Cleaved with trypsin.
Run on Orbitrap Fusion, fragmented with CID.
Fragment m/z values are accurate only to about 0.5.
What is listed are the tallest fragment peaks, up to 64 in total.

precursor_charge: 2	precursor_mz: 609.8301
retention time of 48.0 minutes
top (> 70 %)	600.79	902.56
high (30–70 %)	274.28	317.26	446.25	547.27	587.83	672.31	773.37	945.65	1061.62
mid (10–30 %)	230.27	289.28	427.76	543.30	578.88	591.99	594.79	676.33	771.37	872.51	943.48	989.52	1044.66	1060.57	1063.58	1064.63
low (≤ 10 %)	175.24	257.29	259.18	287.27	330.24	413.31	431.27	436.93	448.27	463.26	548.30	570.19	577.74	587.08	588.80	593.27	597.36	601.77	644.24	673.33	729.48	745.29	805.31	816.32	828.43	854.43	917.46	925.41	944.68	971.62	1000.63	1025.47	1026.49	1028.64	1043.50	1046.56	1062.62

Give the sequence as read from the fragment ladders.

For precursor m/z 609.8301 and charge 2+: neutral mass 1217.646 Da.

For the y series, read from the C-terminus and start from water plus a proton (19.018):
y1 175.24: +156.22 = R
y2 274.28: +99.04 = V
y(n) 672.31: +398.03 = a gap that this step does not resolve
y(n) 773.37: +101.06 = T
From the final y ion to the whole peptide (MH+): 445.28 = a gap (could be D + T, or E + S, after taking off the terminal +229.16, in either order)

b ladder (N-terminus first), start = proton (1.007):
b2 446.25: +445.24 = a gap (could be D + T, or E + S, after taking off the terminal +229.16, in either order)
b3 547.27: +101.02 = T
b4 644.24: +96.97 = P
b5 745.29: +101.05 = T
b6 816.32: +71.03 = A
b7 945.65: +129.33 = E
b8 1044.66: +99.01 = V
Final b -> MH+ less water: 155.98 = R

Partial sequence: (445.24 Da)TPTAEVR.

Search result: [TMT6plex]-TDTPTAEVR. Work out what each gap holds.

445.24: [TMT6plex]-TD, 445.238 by calculation
Peptide mass: 1217.645 Da (calculated).

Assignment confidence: 0.99
Explained peaks: 175.24 y(1), 257.29 y(2)-NH3, 274.28 y(2), 446.25 b(2), 547.27 b(3), 548.30 b(3) isotope, 600.79 precursor-H2O++, 644.24 b(4), 672.31 y(6), 673.33 y(6) isotope, 745.29 b(5), 773.37 y(7), 816.32 b(6), 917.46 a(7), 945.65 b(7), 1026.49 b(8)-H2O, 1044.66 b(8)